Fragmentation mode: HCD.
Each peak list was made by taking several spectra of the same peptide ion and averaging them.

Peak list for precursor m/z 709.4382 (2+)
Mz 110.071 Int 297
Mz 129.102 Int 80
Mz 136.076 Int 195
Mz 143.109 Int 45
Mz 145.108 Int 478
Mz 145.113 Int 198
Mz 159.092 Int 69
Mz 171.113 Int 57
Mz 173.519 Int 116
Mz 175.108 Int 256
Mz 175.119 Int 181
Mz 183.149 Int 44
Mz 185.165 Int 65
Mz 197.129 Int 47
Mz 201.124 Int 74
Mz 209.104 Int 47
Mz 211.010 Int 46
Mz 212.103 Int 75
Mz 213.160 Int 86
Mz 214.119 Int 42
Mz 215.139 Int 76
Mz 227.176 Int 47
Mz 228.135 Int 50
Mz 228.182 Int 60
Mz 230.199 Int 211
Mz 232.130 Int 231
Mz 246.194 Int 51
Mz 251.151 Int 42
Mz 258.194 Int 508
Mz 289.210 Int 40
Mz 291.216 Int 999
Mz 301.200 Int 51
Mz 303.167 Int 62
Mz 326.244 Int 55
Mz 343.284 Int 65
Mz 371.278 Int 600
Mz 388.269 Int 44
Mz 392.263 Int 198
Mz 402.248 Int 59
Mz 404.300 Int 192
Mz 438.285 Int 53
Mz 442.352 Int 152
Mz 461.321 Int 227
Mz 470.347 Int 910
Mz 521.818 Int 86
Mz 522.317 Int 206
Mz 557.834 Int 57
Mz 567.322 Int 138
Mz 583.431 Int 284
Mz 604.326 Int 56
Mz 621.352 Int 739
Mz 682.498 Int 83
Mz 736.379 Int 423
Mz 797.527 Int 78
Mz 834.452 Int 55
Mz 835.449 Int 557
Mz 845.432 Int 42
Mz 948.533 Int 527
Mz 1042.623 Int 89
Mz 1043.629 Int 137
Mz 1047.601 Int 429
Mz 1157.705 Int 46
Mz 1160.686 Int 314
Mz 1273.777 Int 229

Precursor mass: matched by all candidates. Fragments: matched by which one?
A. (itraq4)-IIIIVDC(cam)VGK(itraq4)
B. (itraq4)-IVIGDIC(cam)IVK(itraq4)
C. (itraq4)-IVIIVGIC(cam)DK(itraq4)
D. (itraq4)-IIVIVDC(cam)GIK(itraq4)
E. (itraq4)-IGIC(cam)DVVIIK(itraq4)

D, (itraq4)-IIVIVDC(cam)GIK(itraq4). The counts of b and y ions that match are 5 for A, 5 for B, 9 for C, 15 for D and 4 for E.

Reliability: high
Fragment annotation: tag ion at 145.108; internal GI at 171.113; internal IV-CO at 185.165; internal IV at 213.160; a1+ at 230.199; b1+ at 258.194; y1+ at 291.216; internal IVI at 326.244; a2+ at 343.284; b2+ at 371.278; y2+ at 404.300; a3+ at 442.352; y3+ at 461.321; b3+ at 470.347; b4+ at 583.431; y4-NH3+ at 604.326; y4+ at 621.352; b5+ at 682.498; y5+ at 736.379; b6+ at 797.527; y6+ at 835.449; y7+ at 948.533; y8+ at 1047.601; y9+ at 1160.686